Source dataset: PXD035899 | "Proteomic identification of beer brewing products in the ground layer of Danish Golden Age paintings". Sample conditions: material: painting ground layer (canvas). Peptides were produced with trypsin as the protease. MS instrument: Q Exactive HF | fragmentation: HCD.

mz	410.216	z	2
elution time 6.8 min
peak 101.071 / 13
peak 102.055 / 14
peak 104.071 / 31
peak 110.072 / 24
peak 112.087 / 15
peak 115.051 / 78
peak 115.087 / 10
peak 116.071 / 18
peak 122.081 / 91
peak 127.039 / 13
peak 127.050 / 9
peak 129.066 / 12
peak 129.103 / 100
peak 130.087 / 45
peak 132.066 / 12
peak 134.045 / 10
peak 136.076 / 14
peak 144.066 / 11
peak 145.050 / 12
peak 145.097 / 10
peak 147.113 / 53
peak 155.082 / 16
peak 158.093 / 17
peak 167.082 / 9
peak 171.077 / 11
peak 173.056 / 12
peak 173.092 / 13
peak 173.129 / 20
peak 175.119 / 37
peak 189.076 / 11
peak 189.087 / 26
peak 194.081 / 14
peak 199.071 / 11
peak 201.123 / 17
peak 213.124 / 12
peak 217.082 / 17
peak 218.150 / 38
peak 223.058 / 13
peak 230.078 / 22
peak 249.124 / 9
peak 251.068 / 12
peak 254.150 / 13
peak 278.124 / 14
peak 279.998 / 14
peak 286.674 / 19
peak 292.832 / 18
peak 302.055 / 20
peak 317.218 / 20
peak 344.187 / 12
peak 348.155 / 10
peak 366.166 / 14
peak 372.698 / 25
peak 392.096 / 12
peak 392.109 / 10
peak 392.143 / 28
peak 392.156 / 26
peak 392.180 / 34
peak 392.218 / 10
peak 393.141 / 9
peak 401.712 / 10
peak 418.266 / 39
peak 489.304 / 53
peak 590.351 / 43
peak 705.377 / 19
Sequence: GGDTATVAK
Probability correct: 99%
Competing matches: none found
Modified residues: none
Chemical formula: C33H58N10O14
Bond coverage: 7 of 8
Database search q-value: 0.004
Protein match: Phosphoglycerate kinase (PGK1, P00560)
Position in protein: 371-379
Taxon: Saccharomyces cerevisiae
Peptide ends: one end was not made by the enzyme
Peak assignments: [(129.103, "y1-H2O+"), (115.051, "b2+"), (489.304, "y5+"), (147.113, "y1+"), (130.087, "y1-NH3+"), (590.351, "y6+"), (418.266, "y4+"), (218.150, "y2+"), (372.698, "y8-H2O++"), (230.078, "b3+"), (317.218, "y3+"), (705.377, "y7+"), (286.674, "y6-H2O++"), (201.123, "y2-NH3+"), (344.187, "y7-H2O++")]